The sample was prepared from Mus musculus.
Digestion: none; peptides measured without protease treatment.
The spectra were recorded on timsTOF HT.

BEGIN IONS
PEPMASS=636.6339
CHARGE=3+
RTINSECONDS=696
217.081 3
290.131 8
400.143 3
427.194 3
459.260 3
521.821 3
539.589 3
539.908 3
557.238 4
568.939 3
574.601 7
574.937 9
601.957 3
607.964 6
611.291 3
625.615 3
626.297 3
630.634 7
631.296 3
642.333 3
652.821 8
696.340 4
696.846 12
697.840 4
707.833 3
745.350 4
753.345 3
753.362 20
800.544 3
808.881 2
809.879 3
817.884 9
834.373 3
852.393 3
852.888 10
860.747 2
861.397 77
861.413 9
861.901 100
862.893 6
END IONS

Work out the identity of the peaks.
int SE (217.081); y3+ (290.131); y4+ (427.194); y15+++ (574.601); y15+++ iso1 (574.937); precursor-H2O+++ (630.634); y6+ (642.333); y11++ (652.821); y12++ (696.340); y13++ (753.362); y14-H2O++ (808.881); b14++ (809.879); y14++ (817.884); y15-H2O++ (852.393); y15-NH3++ (852.888); y15++ (861.397); y15++ iso1 (861.901)

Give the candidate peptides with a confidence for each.
SVSENSWSNFKSKHPSS
Reliability: high